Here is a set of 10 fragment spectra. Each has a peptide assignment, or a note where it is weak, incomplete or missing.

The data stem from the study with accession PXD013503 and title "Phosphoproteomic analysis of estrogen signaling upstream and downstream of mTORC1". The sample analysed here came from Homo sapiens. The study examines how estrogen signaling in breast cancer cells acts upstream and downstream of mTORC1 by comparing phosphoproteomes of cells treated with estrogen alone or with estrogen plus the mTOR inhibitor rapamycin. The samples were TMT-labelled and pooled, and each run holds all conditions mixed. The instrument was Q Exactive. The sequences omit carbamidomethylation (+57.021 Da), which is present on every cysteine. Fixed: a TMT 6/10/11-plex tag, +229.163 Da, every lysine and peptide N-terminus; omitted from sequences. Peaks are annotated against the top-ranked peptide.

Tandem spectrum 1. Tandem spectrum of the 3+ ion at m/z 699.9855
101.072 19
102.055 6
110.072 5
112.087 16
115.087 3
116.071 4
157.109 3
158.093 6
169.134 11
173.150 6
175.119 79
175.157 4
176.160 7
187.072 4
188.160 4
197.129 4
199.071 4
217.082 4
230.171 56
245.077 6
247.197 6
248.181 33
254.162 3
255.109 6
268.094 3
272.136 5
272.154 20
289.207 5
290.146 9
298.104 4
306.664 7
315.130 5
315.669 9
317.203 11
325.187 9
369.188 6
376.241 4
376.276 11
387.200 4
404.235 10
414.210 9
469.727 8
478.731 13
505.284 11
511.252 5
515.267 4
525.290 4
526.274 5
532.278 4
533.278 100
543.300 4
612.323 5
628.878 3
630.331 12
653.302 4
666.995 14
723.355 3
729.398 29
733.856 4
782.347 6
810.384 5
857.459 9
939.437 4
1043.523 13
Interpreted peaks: -
Putative peptide: not identified
Measured neutral mass: 2096.935 Da

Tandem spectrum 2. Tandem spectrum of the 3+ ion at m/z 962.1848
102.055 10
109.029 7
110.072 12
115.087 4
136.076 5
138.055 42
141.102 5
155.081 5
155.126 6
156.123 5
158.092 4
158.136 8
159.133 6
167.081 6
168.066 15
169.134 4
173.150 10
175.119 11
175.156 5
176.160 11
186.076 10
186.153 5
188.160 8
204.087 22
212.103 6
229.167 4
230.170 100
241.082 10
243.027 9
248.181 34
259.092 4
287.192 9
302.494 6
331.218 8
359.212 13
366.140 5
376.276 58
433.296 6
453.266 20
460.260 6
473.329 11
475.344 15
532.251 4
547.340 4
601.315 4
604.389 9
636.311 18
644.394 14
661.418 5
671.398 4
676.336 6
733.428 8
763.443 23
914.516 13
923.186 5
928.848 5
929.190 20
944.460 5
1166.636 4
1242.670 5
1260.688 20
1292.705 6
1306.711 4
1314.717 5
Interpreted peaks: -
Putative peptide: no reliable match
Measured neutral mass: 2883.533 Da

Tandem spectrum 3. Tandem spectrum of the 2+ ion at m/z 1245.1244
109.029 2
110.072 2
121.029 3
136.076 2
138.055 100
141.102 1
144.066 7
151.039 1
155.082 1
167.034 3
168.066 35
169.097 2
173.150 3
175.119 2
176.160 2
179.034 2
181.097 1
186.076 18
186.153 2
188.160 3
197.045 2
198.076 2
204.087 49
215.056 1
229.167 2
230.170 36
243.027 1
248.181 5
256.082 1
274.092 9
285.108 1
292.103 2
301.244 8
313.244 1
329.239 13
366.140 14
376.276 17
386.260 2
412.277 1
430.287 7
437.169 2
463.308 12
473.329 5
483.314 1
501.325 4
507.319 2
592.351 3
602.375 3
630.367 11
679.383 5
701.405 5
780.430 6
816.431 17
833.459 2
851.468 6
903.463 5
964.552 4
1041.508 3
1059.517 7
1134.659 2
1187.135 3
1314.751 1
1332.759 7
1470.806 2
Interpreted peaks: 376.28 y1, 463.31 y2, 592.35 y3, 679.38 y4, 780.43 y5, 851.47 y6, 964.55 y7, 1134.66 y9, 1332.76 y11, 329.24 b1, 430.29 b2, 501.33 b3, 630.37 b4, 701.41 b5, 816.43 b6, 903.46 b7, 833.46 y6-H2O, 1314.75 y11-H2O, 412.28 b2-H2O, 483.31 b3-H2O, 1059.52 b9-H3PO4, 301.24 a1, 473.33 a3, 602.38 a4, 230.17 cleaved tag
Putative peptide: VTAEADSSS[+79.9663]PTGILATSESK
Certainty: more likely than not, 80%
Alternatives: VTAEADSS[+79.9663]SPTGILATSESK - less likely, 15%
Organism: Homo sapiens
Measured neutral mass: 2488.234 Da

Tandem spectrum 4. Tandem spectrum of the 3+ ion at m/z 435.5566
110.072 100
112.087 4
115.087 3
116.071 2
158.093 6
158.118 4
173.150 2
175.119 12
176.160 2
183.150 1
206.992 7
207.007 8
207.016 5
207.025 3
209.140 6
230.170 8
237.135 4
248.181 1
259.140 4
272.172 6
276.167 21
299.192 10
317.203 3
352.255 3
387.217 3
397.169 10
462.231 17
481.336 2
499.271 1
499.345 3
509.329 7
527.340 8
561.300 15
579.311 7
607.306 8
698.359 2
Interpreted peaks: -
Putative peptide: unassigned
Measured neutral mass: 1303.648 Da

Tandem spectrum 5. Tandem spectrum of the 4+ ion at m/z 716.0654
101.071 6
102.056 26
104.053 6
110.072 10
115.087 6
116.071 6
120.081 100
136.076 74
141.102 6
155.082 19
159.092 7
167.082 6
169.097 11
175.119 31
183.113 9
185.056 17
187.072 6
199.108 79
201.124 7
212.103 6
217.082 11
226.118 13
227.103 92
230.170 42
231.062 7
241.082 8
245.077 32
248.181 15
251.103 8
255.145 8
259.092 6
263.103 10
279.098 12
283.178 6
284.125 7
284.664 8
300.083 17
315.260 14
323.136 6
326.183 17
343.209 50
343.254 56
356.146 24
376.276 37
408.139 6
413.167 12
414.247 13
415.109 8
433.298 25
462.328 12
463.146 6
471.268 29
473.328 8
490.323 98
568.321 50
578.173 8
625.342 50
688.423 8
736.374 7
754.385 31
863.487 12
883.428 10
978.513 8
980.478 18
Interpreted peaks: 175.12 y1, 343.21 y3, 414.25 y4, 471.27 y5, 568.32 y6, 284.66 y6^2, 625.34 y7, 754.39 y8, 883.43 y9, 980.48 y10, 343.25 b1, 490.32 b2, 863.49 b5, 978.51 b6, 326.18 y3-NH3, 736.37 y8-H2O, 315.26 a1, 462.33 a2, 141.10 AP-CO internal, 155.08 GP internal, 169.10 AP internal, 187.07 EG internal, 199.11 PE-CO internal, 212.10 GPG internal, 217.08 DE-CO internal, 226.12 PGA internal, 227.10 PE internal, 231.06 DD internal, 241.08 EE-H2O internal, 245.08 DE internal, 251.10 DY-CO internal, 259.09 EE internal, 263.10 FD internal, 279.10 DY internal, 284.13 EGP internal, 356.15 PEE internal, 408.14 YDE internal, 413.17 PEEG internal, 102.06 imm(E), 120.08 imm(F), 136.08 imm(Y), 230.17 cleaved tag
Putative peptide: LFPEFDDS[+79.9663]DYDEVPEEGPGAPAR
Certainty: more likely than not, 75%
Alternatives: LFPEFDDSDY[+79.9663]DEVPEEGPGAPAR - less likely, 25%
Organism: Homo sapiens
Measured neutral mass: 2860.232 Da

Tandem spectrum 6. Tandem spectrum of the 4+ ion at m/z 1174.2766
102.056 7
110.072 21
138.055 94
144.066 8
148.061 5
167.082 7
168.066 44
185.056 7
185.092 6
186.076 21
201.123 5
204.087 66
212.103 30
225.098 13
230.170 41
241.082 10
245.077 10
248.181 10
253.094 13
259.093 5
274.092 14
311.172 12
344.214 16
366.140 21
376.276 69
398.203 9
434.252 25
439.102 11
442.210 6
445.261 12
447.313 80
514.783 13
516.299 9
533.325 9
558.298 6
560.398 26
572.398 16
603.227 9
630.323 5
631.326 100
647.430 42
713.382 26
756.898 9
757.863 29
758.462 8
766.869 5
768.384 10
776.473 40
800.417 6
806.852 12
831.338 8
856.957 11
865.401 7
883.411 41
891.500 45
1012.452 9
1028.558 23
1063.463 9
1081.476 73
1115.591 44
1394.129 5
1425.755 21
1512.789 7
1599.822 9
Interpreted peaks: -
Putative peptide: unidentified
Measured neutral mass: 4693.077 Da

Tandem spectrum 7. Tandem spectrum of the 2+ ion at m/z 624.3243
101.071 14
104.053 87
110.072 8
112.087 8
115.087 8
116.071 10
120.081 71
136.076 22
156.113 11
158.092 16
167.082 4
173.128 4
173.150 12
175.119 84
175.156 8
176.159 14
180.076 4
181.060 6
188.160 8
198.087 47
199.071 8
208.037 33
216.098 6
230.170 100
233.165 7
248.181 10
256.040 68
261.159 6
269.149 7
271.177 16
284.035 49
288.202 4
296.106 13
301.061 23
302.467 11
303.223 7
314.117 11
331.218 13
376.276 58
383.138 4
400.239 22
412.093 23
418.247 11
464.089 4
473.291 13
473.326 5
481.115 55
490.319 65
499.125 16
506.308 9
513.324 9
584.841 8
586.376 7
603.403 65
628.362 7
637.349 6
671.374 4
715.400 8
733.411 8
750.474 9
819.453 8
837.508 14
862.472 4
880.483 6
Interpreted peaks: 175.12 y1, 288.20 y2, 506.31 y4, 637.35 y5, 331.22 b1, 158.09 y1-NH3, 271.18 y2-NH3, 418.25 y3-NH3, 733.41 y6-NH3, 819.45 y7-H3PO4, 400.24 b2-H3PO4, 513.32 b3-H3PO4, 715.40 b5-H3PO4, 862.47 b6-H3PO4, 303.22 a1, 104.05 imm(M), 112.09 imm(R-NH3), 120.08 imm(F), 230.17 cleaved tag
Putative peptide: TS[+79.9663]LMAFLR
Certainty: almost certain, 99%
Alternatives: -
Modifications: phosphorylation on S2
Formula: C50[13C]4H92N12[15N]O16PS
Organism: Homo sapiens
Measured neutral mass: 1246.634 Da

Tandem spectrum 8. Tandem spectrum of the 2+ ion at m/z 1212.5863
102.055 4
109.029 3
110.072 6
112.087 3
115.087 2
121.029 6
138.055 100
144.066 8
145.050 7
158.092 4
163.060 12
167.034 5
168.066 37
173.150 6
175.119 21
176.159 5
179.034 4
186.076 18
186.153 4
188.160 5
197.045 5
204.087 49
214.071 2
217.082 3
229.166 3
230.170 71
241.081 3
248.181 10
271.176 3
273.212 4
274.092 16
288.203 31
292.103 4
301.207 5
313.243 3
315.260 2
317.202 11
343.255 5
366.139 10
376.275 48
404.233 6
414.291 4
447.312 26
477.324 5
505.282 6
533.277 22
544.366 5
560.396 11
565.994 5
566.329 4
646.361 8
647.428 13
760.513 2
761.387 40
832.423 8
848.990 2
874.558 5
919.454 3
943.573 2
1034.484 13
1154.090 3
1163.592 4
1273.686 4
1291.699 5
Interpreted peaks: -
Putative peptide: unassigned
Measured neutral mass: 2423.158 Da

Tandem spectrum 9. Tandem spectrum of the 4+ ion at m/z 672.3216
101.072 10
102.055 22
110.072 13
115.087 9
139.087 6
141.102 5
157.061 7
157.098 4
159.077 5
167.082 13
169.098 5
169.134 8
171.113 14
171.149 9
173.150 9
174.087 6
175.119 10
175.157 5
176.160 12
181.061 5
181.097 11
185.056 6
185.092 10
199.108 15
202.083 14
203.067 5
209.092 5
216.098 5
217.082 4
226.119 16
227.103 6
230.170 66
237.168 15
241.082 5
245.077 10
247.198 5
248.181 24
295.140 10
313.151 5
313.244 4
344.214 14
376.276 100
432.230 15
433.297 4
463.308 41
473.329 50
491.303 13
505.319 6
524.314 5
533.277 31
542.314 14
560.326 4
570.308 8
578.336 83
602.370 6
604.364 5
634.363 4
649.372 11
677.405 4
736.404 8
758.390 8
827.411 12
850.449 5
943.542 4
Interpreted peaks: -
Putative peptide: not identified
Measured neutral mass: 2685.257 Da

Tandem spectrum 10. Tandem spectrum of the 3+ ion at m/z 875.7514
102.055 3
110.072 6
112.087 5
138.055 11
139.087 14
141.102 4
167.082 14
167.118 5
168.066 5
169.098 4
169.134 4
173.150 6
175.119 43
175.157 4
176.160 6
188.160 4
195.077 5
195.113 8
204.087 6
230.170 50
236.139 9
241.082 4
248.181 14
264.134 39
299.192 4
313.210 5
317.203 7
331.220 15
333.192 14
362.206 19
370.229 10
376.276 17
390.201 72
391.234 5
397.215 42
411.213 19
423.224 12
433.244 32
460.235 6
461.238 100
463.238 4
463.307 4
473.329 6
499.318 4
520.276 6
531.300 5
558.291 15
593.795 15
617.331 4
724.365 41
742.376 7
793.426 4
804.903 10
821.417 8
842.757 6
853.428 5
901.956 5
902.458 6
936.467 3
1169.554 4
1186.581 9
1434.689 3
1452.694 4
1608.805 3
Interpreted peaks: 175.12 y1, 331.22 y2, 531.30 y4, 1186.58 y10, 593.80 y10^2, 1608.81 y14, 804.90 y14^2, 853.43 y15^2, 901.96 y16^2, 390.20 b1, 461.24 b2, 558.29 b3, 313.21 y2-H2O, 1169.55 y10-NH3, 936.47 y17-H3PO4^2, 724.37 b5-H3PO4, 821.42 b6-H3PO4, 362.21 a1, 433.24 a2, 842.76 precursor-H3PO4^3, 141.10 AP-CO internal, 167.12 PP-CO internal, 169.10 AP internal, 195.11 PP internal, 391.23 PPPV internal, 423.22 PPVE internal, 520.28 PPPVE internal, 617.33 PPPPVE internal, 102.06 imm(E), 112.09 imm(R-NH3), 230.17 cleaved tag, 902.46 y16^2 isotope
Putative peptide: CAPPS[+79.9663]PPPPVEPATQEEAERR picked at isotope +1
Certainty: almost certain, 99%
Alternatives: -
Modifications: phosphorylation on S5
Formula: C106[13C]4H176N30[15N]O39PS
Organism: Homo sapiens
Measured neutral mass: 2624.232 Da (M+1 peak)